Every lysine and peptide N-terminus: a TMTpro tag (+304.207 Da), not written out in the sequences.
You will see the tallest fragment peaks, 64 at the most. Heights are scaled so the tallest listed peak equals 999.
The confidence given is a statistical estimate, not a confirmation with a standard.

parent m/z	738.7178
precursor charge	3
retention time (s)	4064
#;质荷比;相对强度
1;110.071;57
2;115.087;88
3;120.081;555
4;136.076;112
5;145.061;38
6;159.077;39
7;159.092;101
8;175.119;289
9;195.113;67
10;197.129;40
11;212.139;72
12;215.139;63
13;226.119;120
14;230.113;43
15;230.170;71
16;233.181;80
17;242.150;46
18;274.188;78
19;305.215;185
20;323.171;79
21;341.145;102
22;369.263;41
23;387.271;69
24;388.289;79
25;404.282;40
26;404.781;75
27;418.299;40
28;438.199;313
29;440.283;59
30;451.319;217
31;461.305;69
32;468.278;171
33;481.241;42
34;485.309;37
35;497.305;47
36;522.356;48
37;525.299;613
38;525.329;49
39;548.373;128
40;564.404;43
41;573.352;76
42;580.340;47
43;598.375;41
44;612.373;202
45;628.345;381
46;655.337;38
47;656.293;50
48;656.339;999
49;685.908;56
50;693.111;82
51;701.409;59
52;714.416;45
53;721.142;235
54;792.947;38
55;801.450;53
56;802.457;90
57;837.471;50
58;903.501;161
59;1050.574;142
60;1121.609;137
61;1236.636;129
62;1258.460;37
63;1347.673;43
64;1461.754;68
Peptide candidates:
1. YGMPPQDAFTTQWLVR, 99%
Theoretical neutral mass: 2213.1264 Da; Bonds covered: 14 of 15
Fragment annotation: 120.081 (Imm-F), 136.076 (Imm-Y), 159.092 (Imm-W), 175.119 (y1), 195.113 (int(PP)), 226.119 (int(PQ)), 230.113 (int(TQ)), 274.188 (y2), 305.215 (cleaved tag), 323.171 (int(PPQ)), 341.145 (int(PQD)), 369.263 (y3-18), 387.271 (y3), 438.199 (int(PPQD)), 440.283 (a1), 468.278 (b1), 497.305 (a2), 525.299 (b2), 573.352 (y4), 628.345 (a3), 656.339 (b3), 701.409 (y5), 802.457 (y6), 903.501 (y7), 1050.574 (y8), 1121.609 (y9), 1236.636 (y10), 1347.673 (y11-17), 1461.754 (y12)

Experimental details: The sample was taken from Homo sapiens. Sample details: strain: LNCaP; material: nuclear lysate. Enzyme used for proteolysis: trypsin. The fragmentation method was HCD, and the measurements were made on Orbitrap Exploris 480.